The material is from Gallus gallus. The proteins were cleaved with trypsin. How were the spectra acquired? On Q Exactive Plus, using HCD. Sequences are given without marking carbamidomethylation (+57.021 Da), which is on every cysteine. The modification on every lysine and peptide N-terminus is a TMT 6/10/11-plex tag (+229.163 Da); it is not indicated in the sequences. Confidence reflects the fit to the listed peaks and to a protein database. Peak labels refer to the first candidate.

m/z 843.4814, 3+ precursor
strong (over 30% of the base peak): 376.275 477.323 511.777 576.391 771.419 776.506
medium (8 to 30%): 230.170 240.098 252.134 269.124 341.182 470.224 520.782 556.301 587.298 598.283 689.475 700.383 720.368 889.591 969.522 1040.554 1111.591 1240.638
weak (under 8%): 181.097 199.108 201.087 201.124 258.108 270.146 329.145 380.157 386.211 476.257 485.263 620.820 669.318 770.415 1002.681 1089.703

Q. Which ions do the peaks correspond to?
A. 376.275 -> y1, 477.323 -> y2, 576.391 -> y3, 689.475 -> y4, 776.506 -> y5, 889.591 -> y6, 1002.681 -> y7, 1089.703 -> y8, 587.298 -> b3, 700.383 -> b4, 771.419 -> b5, 969.522 -> b7, 1040.554 -> b8, 1111.591 -> b9, 1240.638 -> b10, 181.097 -> internal PT-H2O, 199.108 -> internal PT, 201.087 -> internal AE, 201.124 -> internal SI, 240.098 -> internal EQ-H2O, 252.134 -> internal APT-H2O, 258.108 -> internal EQ, 270.146 -> internal APT, 329.145 -> internal AEQ, 341.182 -> internal APTA, 470.224 -> internal PTAAE, 598.283 -> internal PTAAEQ, 230.170 -> cleaved tag

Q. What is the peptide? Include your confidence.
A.
#1 NQDLAPTAAEQASILSLVTK (0.99)